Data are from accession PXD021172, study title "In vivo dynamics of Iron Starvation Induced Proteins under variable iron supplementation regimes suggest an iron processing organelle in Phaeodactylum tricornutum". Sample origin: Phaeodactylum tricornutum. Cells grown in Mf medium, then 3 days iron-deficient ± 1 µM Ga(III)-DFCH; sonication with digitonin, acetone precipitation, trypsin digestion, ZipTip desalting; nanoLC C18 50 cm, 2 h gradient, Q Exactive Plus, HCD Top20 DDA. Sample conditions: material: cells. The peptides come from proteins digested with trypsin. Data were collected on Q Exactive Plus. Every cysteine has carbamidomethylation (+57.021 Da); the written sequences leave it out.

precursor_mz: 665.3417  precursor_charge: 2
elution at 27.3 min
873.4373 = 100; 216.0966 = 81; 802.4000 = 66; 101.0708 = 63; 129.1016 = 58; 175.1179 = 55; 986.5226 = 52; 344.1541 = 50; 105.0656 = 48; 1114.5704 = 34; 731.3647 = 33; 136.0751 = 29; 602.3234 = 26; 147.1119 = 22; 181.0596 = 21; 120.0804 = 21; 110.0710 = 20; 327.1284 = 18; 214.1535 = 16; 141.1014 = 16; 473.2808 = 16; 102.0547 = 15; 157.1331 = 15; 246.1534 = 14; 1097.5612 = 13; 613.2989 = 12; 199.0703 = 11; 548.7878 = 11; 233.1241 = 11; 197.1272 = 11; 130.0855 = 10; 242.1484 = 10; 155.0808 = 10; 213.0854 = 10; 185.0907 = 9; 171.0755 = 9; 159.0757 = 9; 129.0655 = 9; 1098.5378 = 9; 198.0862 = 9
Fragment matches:
| m/z | ion |
|---|---|
| 175.1179 | y1 +R |
| 246.1534 | y2 +A |
| 473.2808 | y4 +NL |
| 602.3234 | y5 +E |
| 731.3647 | y6 +E |
| 802.4000 | y7 +A |
| 873.4373 | y8 +A |
| 986.5226 | y9 +L |
| 1114.5704 | y10 +Q |
| 216.0966 | b2 +SQ |
| 344.1541 | b3 +Q |
| 1097.5612 | y10-NH3 |
| 548.7878 | y10-H2O^2+ |
| 198.0862 | b2-H2O |
| 199.0703 | b2-NH3 |
| 327.1284 | b3-NH3 |
| 214.1535 | QL-CO internal |
| 242.1484 | QL internal |
| 101.0708 | imm Q |
| 102.0547 | imm E |
Shortlist:
1. SQQLAAEENLAR [near certain, 99%]
PTMs: none; Error: +0.3 ppm; Explained intensity: 66%; Backbone bonds with an ion: 9 of 11; Protein: SUN domain-containing protein (PHATR_46912, B5Y466); Measured neutral mass: 1328.669 Da; Order not fixed by the main ion series: S1-Q2, N9-L10